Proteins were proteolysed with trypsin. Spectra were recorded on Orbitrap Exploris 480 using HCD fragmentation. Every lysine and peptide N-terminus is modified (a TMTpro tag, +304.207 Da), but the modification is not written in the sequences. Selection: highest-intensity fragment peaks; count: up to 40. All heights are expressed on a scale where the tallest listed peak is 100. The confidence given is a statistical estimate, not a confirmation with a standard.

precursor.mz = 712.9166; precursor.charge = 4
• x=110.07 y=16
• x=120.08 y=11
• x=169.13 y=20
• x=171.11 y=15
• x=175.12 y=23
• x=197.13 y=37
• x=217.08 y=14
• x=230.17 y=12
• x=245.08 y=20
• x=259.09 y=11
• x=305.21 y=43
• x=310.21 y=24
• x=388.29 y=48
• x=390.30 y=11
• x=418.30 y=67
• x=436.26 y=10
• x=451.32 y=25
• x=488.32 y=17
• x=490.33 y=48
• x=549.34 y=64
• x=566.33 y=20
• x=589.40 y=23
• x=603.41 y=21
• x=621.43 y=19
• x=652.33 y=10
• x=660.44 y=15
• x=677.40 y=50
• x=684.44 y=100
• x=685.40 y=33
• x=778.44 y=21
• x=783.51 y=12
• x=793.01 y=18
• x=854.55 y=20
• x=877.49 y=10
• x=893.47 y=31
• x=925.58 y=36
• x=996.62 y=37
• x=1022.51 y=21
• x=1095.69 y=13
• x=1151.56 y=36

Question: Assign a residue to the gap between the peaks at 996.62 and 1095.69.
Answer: They sit 99.07 apart, and that matches valine (V) (residue mass 99.07).

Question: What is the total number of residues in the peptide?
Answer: Length: 21 residues.

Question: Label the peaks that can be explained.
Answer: 175.12: y1 +R | 488.32: y4 +IIS | 684.44: y6 +PV | 783.51: y7 +V | 854.55: y8 +A | 925.58: y9 +A | 996.62: y10 +A | 1095.69: y11 +V | 793.01: y13(2+) +GK | 418.30: b1 +I | 549.34: b2 +M | 677.40: b3 +Q | 778.44: b4 +T | 893.47: b5 +D | 1022.51: b6 +E | 1151.56: b7 +E | 877.49: b10(2+) +IGK | 390.30: a1 | 169.13: int. VP-CO | 171.11: int. IG | 197.13: int. VP | 217.08: int. TD | 245.08: int. DE | 259.09: int. EE | 310.21: int. PVI | 490.33: int. GK | 589.40: int. GKV | 603.41: int. IGK | 660.44: int. GKVA | 305.21: cleaved tag

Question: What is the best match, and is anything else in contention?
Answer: IMQTDEEIGKVAAAVPVIISR 99%